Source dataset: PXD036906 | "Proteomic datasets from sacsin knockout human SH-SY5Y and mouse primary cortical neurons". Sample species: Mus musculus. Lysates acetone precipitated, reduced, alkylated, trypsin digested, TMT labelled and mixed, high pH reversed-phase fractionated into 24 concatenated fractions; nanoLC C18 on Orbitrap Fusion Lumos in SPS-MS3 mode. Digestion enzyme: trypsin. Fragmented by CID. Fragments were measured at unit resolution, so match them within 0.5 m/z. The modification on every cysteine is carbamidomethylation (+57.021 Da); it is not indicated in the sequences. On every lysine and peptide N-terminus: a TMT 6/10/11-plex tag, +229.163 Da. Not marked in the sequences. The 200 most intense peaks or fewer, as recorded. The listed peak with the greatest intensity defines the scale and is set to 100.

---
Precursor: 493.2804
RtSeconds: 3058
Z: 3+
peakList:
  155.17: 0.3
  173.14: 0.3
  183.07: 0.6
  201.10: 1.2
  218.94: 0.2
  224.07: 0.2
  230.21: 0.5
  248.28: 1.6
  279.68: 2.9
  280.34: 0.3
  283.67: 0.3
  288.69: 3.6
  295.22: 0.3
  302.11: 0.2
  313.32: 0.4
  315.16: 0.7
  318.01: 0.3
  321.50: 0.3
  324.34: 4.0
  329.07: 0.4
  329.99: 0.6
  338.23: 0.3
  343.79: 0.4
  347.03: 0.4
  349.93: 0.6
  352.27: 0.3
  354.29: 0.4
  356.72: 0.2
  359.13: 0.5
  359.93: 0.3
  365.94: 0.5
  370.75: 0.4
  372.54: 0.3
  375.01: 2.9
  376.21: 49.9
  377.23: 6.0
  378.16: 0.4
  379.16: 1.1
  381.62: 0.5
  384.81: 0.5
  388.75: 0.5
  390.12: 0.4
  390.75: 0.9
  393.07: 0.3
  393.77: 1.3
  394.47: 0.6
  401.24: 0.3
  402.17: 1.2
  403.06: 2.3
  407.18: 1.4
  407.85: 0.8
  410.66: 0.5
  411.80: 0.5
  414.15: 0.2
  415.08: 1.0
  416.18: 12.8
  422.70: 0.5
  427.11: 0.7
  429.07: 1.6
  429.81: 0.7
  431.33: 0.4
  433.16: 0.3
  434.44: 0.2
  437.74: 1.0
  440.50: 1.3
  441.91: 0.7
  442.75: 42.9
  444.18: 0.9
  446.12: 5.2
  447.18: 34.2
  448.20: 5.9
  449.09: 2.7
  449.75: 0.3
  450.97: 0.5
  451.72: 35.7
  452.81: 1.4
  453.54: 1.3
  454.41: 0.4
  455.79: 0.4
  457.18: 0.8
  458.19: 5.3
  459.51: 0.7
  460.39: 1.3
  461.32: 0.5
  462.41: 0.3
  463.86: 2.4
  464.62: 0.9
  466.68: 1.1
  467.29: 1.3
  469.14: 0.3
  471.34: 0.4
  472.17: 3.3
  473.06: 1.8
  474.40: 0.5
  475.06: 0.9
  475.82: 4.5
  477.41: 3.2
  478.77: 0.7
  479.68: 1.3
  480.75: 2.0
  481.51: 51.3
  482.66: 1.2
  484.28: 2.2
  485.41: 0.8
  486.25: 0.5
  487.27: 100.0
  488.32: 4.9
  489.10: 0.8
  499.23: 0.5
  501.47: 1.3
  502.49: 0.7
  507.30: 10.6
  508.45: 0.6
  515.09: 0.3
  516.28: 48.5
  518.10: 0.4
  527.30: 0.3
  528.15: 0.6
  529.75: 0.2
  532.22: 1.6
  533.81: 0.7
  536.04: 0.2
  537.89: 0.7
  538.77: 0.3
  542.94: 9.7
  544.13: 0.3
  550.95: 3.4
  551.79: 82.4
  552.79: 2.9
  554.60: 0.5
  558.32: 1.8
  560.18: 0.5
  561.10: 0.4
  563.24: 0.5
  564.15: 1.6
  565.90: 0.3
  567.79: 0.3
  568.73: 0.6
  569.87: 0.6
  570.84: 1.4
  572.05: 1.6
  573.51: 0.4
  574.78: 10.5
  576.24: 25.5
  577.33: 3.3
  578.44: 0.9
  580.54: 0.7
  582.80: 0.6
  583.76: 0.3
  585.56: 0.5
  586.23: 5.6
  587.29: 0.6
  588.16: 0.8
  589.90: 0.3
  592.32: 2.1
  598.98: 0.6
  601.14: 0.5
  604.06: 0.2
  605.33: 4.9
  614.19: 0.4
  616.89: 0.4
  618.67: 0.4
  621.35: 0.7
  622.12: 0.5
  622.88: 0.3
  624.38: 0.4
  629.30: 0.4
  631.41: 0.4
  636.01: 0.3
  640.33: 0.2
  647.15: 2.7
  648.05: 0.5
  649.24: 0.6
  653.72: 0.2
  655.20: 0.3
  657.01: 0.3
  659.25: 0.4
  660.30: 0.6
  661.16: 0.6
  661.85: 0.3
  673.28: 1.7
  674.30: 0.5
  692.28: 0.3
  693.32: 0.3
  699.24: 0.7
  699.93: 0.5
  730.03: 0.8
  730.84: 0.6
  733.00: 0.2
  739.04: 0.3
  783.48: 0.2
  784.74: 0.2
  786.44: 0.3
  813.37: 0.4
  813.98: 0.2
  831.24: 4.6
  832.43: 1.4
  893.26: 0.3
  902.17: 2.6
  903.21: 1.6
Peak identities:
m/z 288.69: y3++
m/z 376.21: y1
m/z 377.23: y1 13C
m/z 403.06: y6++
m/z 416.18: b2
m/z 442.75: b8-H2O++
m/z 447.18: y2
m/z 448.20: y2 13C
m/z 451.72: b8++
m/z 487.27: prec-H2O+++
m/z 507.30: b9-H2O++
m/z 516.28: b9++
m/z 542.94: b10-H2O++
m/z 551.79: b10++
m/z 576.24: y3
m/z 577.33: y3 13C
m/z 586.23: b4
m/z 587.29: b4 13C
m/z 647.15: y4
m/z 648.05: y4 13C
m/z 831.24: b7
m/z 832.43: b7 13C
Match: ADGLSGTAEAK [very strong, 99%]
Modified residues: only the fixed ones | Calculated monoisotopic mass: 1476.8190 Da | Mass error: +0.3 ppm | Explained intensity: 69% | Cleavages seen: 7 of 10 | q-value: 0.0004 | Organism: Mus musculus | Measured neutral mass: 1476.819 Da | Residues whose order the peaks leave open: A1-D2, G3-L4, G6-T7